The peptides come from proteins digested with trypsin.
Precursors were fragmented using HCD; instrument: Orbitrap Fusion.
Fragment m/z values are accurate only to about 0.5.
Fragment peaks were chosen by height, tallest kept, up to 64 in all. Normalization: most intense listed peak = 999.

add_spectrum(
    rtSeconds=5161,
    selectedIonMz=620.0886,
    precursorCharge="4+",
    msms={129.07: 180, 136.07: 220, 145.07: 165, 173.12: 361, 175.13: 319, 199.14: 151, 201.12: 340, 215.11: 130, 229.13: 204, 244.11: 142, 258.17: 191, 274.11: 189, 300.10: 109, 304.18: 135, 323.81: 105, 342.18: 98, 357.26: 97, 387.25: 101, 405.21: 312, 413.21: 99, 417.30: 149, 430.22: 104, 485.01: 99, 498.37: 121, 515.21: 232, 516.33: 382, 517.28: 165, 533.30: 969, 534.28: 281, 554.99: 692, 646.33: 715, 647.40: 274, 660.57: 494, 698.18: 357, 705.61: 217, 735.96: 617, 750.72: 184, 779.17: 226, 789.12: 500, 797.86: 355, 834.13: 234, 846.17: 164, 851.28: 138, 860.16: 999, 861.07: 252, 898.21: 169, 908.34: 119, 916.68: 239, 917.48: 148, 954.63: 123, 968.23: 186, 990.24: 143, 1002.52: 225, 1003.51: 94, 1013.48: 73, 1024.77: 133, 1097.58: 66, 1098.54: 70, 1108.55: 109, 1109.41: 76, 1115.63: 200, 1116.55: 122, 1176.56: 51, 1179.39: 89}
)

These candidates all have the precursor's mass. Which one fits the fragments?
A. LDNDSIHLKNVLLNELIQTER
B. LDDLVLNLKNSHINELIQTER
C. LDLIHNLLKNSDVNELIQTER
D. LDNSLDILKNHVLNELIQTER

Which one? D, LDNSLDILKNHVLNELIQTER. How many b and y ions does each candidate match? 15 for A, 15 for B, 14 for C and 17 for D.

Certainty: 99%
Assignments:
mz,ion
860.16,b15^2
533.30,y4
646.33,y5
554.99,b10-H2O^2
797.86,y13^2
201.12,a2
175.13,y1
405.21,y3
534.28,y4+i
647.40,y5+i
916.68,b16^2
515.21,y4-H2O or a5
1002.52,y8
229.13,b2
1115.63,y9
968.23,y16^2
750.72,y19^3
304.18,y2
1024.77,y17^2
1116.55,y9+i
323.81,y5^2
430.22,b4
387.25,y3-H2O
413.21,b4-NH3
1003.51,y8+i
1098.54,y9-NH3
1097.58,y9-H2O